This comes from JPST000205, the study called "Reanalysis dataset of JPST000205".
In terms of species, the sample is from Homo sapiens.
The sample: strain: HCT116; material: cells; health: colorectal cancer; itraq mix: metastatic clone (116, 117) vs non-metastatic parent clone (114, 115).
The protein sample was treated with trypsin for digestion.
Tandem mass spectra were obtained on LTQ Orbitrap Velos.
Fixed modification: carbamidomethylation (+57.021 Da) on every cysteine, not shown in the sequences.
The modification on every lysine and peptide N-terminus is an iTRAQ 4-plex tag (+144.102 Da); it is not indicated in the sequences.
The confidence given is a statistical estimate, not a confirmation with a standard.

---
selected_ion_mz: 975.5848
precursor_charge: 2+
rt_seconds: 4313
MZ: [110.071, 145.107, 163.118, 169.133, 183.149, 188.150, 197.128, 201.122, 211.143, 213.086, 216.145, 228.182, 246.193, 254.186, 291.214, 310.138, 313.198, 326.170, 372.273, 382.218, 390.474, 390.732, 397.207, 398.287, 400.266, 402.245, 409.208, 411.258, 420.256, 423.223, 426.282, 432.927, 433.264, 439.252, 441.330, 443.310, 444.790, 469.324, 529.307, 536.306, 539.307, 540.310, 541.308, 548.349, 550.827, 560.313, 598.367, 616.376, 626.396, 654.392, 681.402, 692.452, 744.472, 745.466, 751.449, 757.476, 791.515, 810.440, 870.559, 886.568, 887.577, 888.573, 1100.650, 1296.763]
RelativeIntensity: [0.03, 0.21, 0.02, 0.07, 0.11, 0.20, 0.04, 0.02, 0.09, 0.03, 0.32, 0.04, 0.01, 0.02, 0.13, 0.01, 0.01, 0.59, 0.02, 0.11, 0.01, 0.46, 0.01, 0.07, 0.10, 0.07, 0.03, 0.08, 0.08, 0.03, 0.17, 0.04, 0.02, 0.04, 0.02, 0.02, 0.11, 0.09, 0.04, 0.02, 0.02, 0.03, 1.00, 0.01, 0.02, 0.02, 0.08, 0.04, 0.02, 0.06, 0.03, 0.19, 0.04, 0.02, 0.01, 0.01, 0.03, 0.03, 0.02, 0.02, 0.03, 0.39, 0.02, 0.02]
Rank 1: APLDIPVPDPVKEK - high
Mods: only the fixed ones; Elemental formula: C82[13C]9H152N19[15N]3O24; Bonds covered: 12 of 13; Source protein: Proteasome activator complex subunit 1 (PSME1, Q06323); Protein positions: 59-72; Precursor neutral mass: 1949.155 Da; Residues the ladder does not order: P8-D9
Matched peaks: cleaved tag (145.107) | int. PV-28 (169.133) | int. PL-28 (183.149) | a1 (188.150) | int. PV (197.128) | int. PL (211.143) | int. PD (213.086) | b1 (216.145) | y1 (291.214) | int. PDP (310.138) | b2 (313.198) | int. PLD (326.170) | int. VK (372.273) | a3 (398.287) | y2-18 (402.245) | int. PVPD (409.208) | y2 (420.256) | b3 (426.282) | int. PLDI (439.252) | int. PVK (469.324) | int. PLDIP (536.306) | b4 (541.308) | y7^2+ (550.827) | int. PVKE (598.367) | a5 (626.396) | b5 (654.392) | int. PDPVK (681.402) | y3 (692.452) | b6 (751.449) | y4 (791.515) | int. PDPVKE (810.440) | y5-18 (870.559) | y5 (888.573) | y7 (1100.650) | y9 (1296.763)